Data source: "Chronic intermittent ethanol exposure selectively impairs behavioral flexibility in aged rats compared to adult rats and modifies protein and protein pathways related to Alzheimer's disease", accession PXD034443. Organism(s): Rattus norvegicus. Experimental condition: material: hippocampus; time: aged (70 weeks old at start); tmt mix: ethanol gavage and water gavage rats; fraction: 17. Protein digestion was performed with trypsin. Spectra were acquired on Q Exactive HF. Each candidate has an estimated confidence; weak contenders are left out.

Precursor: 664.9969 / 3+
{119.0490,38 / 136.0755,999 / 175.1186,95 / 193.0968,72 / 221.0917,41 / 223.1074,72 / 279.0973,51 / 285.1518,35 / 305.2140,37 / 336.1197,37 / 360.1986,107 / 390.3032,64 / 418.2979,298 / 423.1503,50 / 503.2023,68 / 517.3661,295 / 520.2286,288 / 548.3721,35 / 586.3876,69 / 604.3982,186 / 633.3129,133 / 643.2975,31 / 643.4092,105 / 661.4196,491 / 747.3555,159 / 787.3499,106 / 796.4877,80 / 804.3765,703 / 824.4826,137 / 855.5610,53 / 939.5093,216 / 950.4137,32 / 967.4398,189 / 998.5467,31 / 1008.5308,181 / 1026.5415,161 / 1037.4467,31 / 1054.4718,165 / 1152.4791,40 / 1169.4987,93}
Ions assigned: 175.1186 -> y1 +R | 360.1986 -> y3 +GQ | 520.2286 -> y4 +C(+57.02) | 633.3129 -> y5 +I | 747.3555 -> y6 +N | 804.3765 -> y7 +G | 967.4398 -> y8 +Y | 1054.4718 -> y9 +S | 1169.4987 -> y10 +D | 418.2979 -> b1 +(+304.21)-L | 517.3661 -> b2 +V | 604.3982 -> b3 +S | 661.4196 -> b4 +G | 824.4826 -> b5 +Y | 939.5093 -> b6 +D | 1026.5415 -> b7 +S | 503.2023 -> y4-NH3 | 787.3499 -> y7-NH3 | 950.4137 -> y8-NH3 | 1037.4467 -> y9-NH3 | 1152.4791 -> y10-NH3 | 586.3876 -> b3-H2O | 643.4092 -> b4-H2O | 1008.5308 -> b7-H2O | 390.3032 -> a1 | 796.4877 -> a5 | 998.5467 -> a7 | 193.0968 -> internal GY-CO | 221.0917 -> internal GY | 279.0973 -> internal YD | 336.1197 -> internal GYD | 423.1503 -> internal SGYD | 136.0755 -> Y immonium | 305.2140 -> whole tag
Top hit: (+304.21)-LVSGYDSYGNIC(+57.02)GQR
Probability correct: 0.99
Modified residues: a TMTpro tag on the N-terminus and carbamidomethylation on C12 | Chemical formula: C79[13C]7H134N22[15N]2O28S | Monoisotopic mass: 1991.9696 Da | Intensity explained: 96% | Protein: Choline transporter-like protein 1 (Slc44a1, Q8VII6) | Position in protein: 57-71